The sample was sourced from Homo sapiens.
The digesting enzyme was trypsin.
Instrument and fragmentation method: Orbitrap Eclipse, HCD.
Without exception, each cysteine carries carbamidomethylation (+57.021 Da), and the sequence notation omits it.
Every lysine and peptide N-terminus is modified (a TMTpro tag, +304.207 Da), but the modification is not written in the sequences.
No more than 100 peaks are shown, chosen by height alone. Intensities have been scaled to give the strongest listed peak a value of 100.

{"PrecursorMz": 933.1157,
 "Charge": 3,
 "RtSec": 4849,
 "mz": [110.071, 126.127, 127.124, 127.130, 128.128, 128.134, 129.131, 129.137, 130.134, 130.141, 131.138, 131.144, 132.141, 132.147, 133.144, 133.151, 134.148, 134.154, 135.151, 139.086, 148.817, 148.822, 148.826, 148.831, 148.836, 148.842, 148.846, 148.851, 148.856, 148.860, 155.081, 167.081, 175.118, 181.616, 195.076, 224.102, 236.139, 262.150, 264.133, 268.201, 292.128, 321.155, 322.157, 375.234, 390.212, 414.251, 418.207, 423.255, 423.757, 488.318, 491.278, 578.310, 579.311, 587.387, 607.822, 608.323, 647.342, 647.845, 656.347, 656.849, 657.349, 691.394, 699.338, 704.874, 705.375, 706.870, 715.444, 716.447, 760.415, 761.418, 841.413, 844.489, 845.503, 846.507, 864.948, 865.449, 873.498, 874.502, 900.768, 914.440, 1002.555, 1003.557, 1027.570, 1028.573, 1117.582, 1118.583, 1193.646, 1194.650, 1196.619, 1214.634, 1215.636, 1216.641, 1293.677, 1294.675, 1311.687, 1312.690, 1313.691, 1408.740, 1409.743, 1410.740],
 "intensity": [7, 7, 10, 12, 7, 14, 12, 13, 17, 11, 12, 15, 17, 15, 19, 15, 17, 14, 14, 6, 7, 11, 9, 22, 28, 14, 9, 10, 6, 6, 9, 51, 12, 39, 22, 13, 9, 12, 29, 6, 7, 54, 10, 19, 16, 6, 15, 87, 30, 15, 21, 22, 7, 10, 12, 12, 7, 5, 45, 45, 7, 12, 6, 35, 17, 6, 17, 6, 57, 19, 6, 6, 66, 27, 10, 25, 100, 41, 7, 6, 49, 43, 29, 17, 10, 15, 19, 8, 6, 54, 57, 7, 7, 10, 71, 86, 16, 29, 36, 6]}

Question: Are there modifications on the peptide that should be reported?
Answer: Yes, it carries phosphorylation on S5 and phosphorylation on S10.

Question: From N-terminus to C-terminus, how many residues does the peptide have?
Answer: Residue count: 23.

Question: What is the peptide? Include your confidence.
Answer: GESLS[Phospho]LPGPS[Phospho]PPPDGTEQVIISR
Conf.: confident

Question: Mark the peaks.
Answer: 126.127 tag reporter, 127.124 tag reporter, 127.130 tag reporter, 128.128 tag reporter, 128.134 tag reporter, 129.131 tag reporter, 129.137 tag reporter, 130.134 tag reporter, 130.141 tag reporter, 131.138 tag reporter, 131.144 tag reporter, 132.141 tag reporter, 132.147 tag reporter, 133.144 tag reporter, 133.151 tag reporter, 134.148 tag reporter, 134.154 tag reporter, 135.151 tag reporter, 155.081 PG internal, 175.118 y1, 262.150 y2, 375.234 y3, 488.318 y4, 491.278 b2, 578.310 b3, 579.311 b3 isotope, 587.387 y5, 607.822 y11 2+, 608.323 y11 2+ isotope, 647.342 y12-H2O 2+, 647.845 y12-H2O 2+ isotope, 656.347 y12 2+, 656.849 y12 2+ isotope, 657.349 y12 2+ 2nd isotope, 691.394 b4, 704.874 y13 2+, 705.375 y13 2+ isotope, 715.444 y6, 716.447 y6 isotope, 760.415 b5-H3PO4, 761.418 b5-H3PO4 isotope, 844.489 y7, 864.948 y17-H3PO4 2+, 873.498 b6-H3PO4, 874.502 b6-H3PO4 isotope, 1002.555 y9, 1003.557 y9 isotope, 1027.570 b8-H3PO4, 1028.573 b8-H3PO4 isotope, 1117.582 y10, 1196.619 y11-H2O, 1214.634 y11, 1215.636 y11 isotope, 1216.641 y11 2nd isotope, 1293.677 y12-H2O, 1294.675 y12-H2O isotope, 1311.687 y12, 1312.690 y12 isotope, 1313.691 y12 2nd isotope, 1408.740 y13, 1409.743 y13 isotope, 1410.740 y13 2nd isotope

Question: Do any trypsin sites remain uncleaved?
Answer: No missed cleavages.

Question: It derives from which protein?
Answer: Protein Niban 1 (NIBAN1, Q9BZQ8), residues 637 to 659.